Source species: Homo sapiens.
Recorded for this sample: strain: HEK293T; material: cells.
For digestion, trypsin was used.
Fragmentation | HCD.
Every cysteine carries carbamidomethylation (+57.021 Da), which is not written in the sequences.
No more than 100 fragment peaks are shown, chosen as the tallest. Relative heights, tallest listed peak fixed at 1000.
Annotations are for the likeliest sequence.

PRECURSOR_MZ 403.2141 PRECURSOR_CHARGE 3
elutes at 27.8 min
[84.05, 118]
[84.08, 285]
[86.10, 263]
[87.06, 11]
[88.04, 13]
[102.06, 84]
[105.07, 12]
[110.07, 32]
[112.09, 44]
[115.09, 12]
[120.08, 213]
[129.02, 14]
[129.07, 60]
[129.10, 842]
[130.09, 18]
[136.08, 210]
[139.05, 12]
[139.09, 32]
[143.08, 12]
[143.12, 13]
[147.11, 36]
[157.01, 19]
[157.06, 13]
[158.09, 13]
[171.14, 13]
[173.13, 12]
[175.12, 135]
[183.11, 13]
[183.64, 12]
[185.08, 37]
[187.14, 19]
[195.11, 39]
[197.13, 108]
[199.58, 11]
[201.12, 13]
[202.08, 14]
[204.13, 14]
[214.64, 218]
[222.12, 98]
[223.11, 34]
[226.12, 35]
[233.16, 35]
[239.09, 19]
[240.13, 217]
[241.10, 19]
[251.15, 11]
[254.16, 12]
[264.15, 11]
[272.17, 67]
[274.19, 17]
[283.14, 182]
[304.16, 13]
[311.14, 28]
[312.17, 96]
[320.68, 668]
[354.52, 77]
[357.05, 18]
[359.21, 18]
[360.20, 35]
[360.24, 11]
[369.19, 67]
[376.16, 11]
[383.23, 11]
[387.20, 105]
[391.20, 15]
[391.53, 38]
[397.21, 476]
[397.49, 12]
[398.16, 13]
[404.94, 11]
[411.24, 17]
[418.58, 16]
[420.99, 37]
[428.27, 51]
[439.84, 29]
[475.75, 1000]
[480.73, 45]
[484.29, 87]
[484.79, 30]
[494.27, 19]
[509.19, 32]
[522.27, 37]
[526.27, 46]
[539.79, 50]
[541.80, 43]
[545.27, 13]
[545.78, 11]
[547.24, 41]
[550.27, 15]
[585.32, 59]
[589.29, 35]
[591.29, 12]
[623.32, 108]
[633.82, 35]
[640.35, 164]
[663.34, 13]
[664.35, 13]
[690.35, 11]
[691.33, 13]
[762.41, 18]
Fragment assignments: 175.12 is y1, 272.17 is y2, 428.27 is y3, 214.64 is y3²⁺, 640.35 is y5, 320.68 is y5²⁺, 475.75 is y7²⁺, 539.79 is y8²⁺, 360.20 is y8³⁺, 158.09 is y1-NH3, 254.16 is y2-H2O, 411.24 is y3-NH3, 526.27 is y4-NH3, 623.32 is y5-NH3, 312.17 is y5-NH3²⁺, 240.13 is b2-H2O, 387.20 is b3-H2O, 550.27 is b4-H2O, 102.06 is a1, 397.21 is precursor-H2O³⁺, 283.14 is int FY-CO, 311.14 is int FY, 369.19 is int PDR, 84.05 is imm(E-H2O), 84.08 is imm(K-NH3), 88.04 is imm(D), 112.09 is imm(R-NH3), 120.08 is imm(F), 136.08 is imm(Y)
Proposed sequence: EKFYPDRPR (confident)
Mods: none
Chemical formula: C55H82N16O15
Monoisotopic mass: 1206.6146 Da
Precursor mass error: +4.9 ppm
Intensity explained: 62%
Organism: Homo sapiens
Precursor neutral mass: 1206.620 Da